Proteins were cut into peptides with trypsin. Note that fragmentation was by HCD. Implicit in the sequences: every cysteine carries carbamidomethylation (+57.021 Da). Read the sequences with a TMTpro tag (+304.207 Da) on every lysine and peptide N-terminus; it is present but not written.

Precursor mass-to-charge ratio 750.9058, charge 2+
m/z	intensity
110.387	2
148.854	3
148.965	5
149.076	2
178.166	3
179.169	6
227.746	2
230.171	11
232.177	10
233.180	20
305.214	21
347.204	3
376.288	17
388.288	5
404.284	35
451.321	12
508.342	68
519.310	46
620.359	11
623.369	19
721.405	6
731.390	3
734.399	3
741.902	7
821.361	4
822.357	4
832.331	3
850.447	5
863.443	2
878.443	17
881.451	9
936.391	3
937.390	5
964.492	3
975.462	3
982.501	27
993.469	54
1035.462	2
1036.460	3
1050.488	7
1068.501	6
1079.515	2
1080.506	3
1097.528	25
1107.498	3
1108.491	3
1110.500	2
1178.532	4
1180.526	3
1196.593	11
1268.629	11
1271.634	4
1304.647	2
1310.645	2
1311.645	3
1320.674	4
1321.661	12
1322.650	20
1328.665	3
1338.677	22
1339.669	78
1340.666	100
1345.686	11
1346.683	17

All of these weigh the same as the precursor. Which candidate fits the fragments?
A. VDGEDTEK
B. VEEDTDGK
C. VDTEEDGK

C - VDTEEDGK. Counting the matched b and y ions gives 6 for A, 8 for B and 12 for C.

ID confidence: firm
What each peak is:
305.214 → tag ion
376.288 → a1
404.284 → b1
451.321 → y1
508.342 → y2
519.310 → b2
620.359 → b3
623.369 → y3
731.390 → b4-H2O
734.399 → y4-H2O
741.902 → prec-H2O^2+
850.447 → a5
863.443 → y5-H2O
878.443 → b5
881.451 → y5
964.492 → y6-H2O
975.462 → b6-H2O
982.501 → y6
993.469 → b6
1050.488 → b7
1079.515 → y7-H2O
1080.506 → y7-NH3
1097.528 → y7